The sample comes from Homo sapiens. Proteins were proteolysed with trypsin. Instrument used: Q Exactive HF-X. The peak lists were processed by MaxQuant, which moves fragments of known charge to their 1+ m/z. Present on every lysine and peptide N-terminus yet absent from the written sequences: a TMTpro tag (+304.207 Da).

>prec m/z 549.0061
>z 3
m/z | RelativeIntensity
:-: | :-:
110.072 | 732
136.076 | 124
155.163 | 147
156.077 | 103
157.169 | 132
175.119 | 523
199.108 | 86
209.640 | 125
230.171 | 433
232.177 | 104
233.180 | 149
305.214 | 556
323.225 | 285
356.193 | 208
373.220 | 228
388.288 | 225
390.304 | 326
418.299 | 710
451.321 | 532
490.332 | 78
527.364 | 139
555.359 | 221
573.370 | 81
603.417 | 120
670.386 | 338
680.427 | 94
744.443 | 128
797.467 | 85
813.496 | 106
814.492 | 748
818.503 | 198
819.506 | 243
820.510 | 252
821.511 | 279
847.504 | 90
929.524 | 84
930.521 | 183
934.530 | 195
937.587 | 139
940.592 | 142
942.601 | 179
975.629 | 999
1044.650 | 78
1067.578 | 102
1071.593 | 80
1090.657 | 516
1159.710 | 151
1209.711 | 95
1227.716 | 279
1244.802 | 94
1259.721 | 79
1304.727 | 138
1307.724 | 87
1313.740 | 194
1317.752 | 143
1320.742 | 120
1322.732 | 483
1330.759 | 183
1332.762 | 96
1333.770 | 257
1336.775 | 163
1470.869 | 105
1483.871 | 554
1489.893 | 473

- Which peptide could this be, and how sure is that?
  LHN(deam)GKLPTR, 99%

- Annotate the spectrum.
  175.119 -> y(1), 373.220 -> y(3), 975.629 -> y(6), 1090.657 -> y(7), 1227.716 -> y(8), 418.299 -> b(1), 555.359 -> b(2), 670.386 -> b(3), 1159.710 -> b(5), 356.193 -> y(3)-NH3, 1209.711 -> y(8)-H2O, 390.304 -> a(1), 527.364 -> a(2), 603.417 -> int(GKL), 110.072 -> immonium H, 305.214 -> intact tag

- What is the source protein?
  Basement membrane-specific heparan sulfate proteoglycan core protein (HSPG2, P98160), residues 1809 to 1817.

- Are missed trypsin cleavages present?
  1, C-terminal to K5.

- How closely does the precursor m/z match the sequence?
  Theory gives m/z 549.0062; the error is then -0.2 ppm.

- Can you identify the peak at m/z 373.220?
  Ion y(3) is the peak at m/z 373.220: the last 3 residues (PTR), charge 1+.